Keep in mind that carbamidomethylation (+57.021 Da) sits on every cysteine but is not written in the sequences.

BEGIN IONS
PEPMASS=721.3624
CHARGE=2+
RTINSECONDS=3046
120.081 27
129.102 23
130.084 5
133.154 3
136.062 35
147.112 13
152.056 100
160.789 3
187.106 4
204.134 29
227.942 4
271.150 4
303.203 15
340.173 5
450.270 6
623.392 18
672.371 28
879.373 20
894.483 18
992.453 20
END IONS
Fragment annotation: Imm-F 120.081; y1-H2O 129.102; y1 147.112; y2-NH3 187.106; y2 204.134; b2 271.150; y3 303.203; b3-H3PO4 340.173; y4 450.270; precursor-H3PO4++ 672.371; b8 879.373; b9-H3PO4 894.483; b9 992.453
Top hit: RNS[Phospho]LGGDVLFVGK [secure, 99%]
Modifications: phosphorylation on S3; Formula: C60H101N18O21P; Matched intensity: 56%; Bond coverage: 6 of 12; Protein: 5'-3' exoribonuclease 2 (XRN2, Q9H0D6); Measured neutral mass: 1440.710 Da

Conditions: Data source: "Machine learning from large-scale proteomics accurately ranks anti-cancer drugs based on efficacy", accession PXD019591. Sample origin: Homo sapiens. Sample details: material: cancer cell line. Proteins were cut into peptides with trypsin. The instrument used was Q Exactive Plus.